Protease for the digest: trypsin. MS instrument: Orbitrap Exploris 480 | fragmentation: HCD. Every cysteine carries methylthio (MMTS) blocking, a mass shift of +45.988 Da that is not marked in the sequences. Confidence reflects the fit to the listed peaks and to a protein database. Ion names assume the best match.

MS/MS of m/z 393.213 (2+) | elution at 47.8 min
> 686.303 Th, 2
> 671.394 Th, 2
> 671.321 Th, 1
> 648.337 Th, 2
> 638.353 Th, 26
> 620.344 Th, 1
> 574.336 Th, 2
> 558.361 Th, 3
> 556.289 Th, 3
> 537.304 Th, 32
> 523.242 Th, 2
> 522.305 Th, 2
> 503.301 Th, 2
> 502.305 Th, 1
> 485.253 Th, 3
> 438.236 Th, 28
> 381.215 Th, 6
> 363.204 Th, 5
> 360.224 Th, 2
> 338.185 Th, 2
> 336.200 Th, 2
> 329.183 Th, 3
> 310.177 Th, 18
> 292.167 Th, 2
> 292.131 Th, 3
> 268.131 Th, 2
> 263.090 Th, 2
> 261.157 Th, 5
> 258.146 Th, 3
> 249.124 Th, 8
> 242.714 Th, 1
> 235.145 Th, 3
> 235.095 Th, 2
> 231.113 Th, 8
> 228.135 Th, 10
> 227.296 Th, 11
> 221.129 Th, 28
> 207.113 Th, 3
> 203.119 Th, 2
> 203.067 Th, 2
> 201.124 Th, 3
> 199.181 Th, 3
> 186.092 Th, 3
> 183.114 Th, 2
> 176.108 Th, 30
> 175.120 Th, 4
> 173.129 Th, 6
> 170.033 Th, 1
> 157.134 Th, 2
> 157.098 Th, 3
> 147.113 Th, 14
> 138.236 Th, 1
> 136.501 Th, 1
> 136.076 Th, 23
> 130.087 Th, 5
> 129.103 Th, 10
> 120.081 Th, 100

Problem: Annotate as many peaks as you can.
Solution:
m/z 147.113: y1 +K
m/z 310.177: y2 +Y
m/z 381.215: y3 +A
m/z 438.236: y4 +G
m/z 537.304: y5 +V
m/z 638.353: y6 +T
m/z 249.124: b2 +FT
m/z 129.103: y1-H2O
m/z 130.087: y1-NH3
m/z 292.167: y2-H2O
m/z 363.204: y3-H2O
m/z 620.344: y6-H2O
m/z 231.113: b2-H2O
m/z 221.129: a2
m/z 157.098: VG internal
m/z 173.129: TV-CO internal
m/z 183.114: TV-H2O internal
m/z 201.124: TV internal
m/z 228.135: VGA internal
m/z 258.146: TVG internal
m/z 292.131: GAY internal
m/z 329.183: TVGA internal
m/z 120.081: imm. F
m/z 136.076: imm. Y

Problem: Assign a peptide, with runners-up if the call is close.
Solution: FTVGAYK, probability 0.99